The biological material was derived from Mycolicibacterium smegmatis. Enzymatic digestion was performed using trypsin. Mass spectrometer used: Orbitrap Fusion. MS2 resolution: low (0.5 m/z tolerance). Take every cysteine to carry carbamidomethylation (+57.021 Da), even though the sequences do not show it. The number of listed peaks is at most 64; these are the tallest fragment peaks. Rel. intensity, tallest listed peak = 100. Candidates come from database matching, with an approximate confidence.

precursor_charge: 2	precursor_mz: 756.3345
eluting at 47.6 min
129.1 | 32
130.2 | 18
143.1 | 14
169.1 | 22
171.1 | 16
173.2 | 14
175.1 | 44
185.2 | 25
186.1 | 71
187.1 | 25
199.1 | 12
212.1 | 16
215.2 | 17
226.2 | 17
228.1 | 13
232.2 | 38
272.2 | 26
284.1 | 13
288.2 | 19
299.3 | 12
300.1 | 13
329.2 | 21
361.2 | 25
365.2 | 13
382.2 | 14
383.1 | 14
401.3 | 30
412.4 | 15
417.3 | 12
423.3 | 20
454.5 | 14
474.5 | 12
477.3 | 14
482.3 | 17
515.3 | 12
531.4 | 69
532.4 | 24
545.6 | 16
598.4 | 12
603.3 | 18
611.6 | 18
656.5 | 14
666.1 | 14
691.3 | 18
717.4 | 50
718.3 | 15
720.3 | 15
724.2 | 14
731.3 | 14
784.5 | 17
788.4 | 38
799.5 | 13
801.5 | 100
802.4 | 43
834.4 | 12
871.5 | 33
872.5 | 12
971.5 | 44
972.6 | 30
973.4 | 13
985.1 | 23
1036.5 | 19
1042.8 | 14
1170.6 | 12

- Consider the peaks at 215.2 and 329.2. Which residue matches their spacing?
  The interval measures 114.0 and matches asparagine (N), residue mass 114.0.

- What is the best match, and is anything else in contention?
  VDNM[Oxidation]TM[Oxidation]AWGLEGR
Match confidence: 0.99

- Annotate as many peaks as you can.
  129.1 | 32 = ?
130.2 | 18 = ?
143.1 | 14 = ?
169.1 | 22 = ?
171.1 | 16 = ?
173.2 | 14 = ?
175.1 | 44 = y1
185.2 | 25 = ?
186.1 | 71 = ?
187.1 | 25 = ?
199.1 | 12 = ?
212.1 | 16 = ?
215.2 | 17 = b2
226.2 | 17 = ?
228.1 | 13 = ?
232.2 | 38 = y2
272.2 | 26 = ?
284.1 | 13 = ?
288.2 | 19 = ?
299.3 | 12 = ?
300.1 | 13 = ?
329.2 | 21 = b3
361.2 | 25 = y3
365.2 | 13 = ?
382.2 | 14 = ?
383.1 | 14 = ?
401.3 | 30 = ?
412.4 | 15 = ?
417.3 | 12 = ?
423.3 | 20 = ?
454.5 | 14 = ?
474.5 | 12 = ?
477.3 | 14 = ?
482.3 | 17 = ?
515.3 | 12 = ?
531.4 | 69 = y5
532.4 | 24 = y5+i
545.6 | 16 = ?
598.4 | 12 = ?
603.3 | 18 = ?
611.6 | 18 = ?
656.5 | 14 = ?
666.1 | 14 = ?
691.3 | 18 = ?
717.4 | 50 = y6
718.3 | 15 = y6+i
720.3 | 15 = ?
724.2 | 14 = b6
731.3 | 14 = ?
784.5 | 17 = ?
788.4 | 38 = y7
799.5 | 13 = ?
801.5 | 100 = ?
802.4 | 43 = ?
834.4 | 12 = ?
871.5 | 33 = ?
872.5 | 12 = ?
971.5 | 44 = ?
972.6 | 30 = ?
973.4 | 13 = ?
985.1 | 23 = ?
1036.5 | 19 = y9
1042.8 | 14 = ?
1170.6 | 12 = ?

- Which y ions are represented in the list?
  y1, y2, y3, y5, y6, y7 and y9.

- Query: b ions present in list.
  b2, b3 and b6.

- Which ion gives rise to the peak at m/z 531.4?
  It is y5 at m/z 531.4: the last 5 residues (GLEGR), charge 1+.